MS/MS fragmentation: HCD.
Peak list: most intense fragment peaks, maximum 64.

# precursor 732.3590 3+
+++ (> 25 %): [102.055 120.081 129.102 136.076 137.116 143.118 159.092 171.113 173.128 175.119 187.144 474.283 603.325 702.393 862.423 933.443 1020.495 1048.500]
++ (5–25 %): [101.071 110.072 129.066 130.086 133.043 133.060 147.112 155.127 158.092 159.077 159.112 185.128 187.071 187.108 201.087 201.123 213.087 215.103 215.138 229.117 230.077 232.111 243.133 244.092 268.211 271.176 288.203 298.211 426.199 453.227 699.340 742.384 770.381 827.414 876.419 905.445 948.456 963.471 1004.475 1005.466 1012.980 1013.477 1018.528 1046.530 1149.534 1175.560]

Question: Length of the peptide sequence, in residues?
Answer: The peptide is 18 residues long.

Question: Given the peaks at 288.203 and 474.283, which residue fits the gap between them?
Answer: The two peaks differ by 186.080; this matches tryptophan (W), residue mass 186.079.

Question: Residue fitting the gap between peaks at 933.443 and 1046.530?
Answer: The gap comes to 113.087. The residue that fits is leucine or isoleucine (L/I), residue mass 113.084.

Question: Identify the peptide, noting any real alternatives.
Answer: VAEQDRAYLEGTC[+57.0215]VEWLR (confidence 99%)

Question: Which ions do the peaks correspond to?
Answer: 101.07 [imm Q]; 102.06 [imm E]; 133.04 [imm C(cam)]; 136.08 [imm Y]; 143.12 [a2]; 158.09 [y1-NH3]; 159.08 [GT internal]; 159.09 [imm W]; 171.11 [b2]; 175.12 [y1]; 187.07 [EG internal]; 201.09 [AE internal]; 201.12 [VE-CO internal]; 215.14 [LE-CO internal]; 229.12 [VE internal]; 243.13 [LE internal]; 244.09 [QD internal]; 271.18 [y2-NH3]; 288.20 [y2]; 474.28 [y3]; 603.33 [y4]; 699.34 [b6]; 702.39 [y5]; 742.38 [a7]; 770.38 [b7]; 862.42 [y6]; 905.45 [a8]; 933.44 [b8]; 948.46 [y15^2]; 963.47 [y7]; 1012.98 [y16^2]; 1013.48 [y16^2+i]; 1018.53 [a9]; 1020.50 [y8]; 1046.53 [b9]; 1048.50 [y17^2]; 1149.53 [y9]; 1175.56 [b10]

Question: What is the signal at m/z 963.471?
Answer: Ion: y7. m/z: 963.471. Corresponds to the last 7 residues (TCVEWLR), charge 1+.

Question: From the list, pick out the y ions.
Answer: y1, y2, y3, y4, y5, y6, y7, y8, y9, y15, y16 and y17.

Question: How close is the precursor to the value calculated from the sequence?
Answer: Since the calculated m/z is 732.3565, the error works out to +3.4 ppm.

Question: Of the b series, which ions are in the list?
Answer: b2, b6, b7, b8, b9 and b10.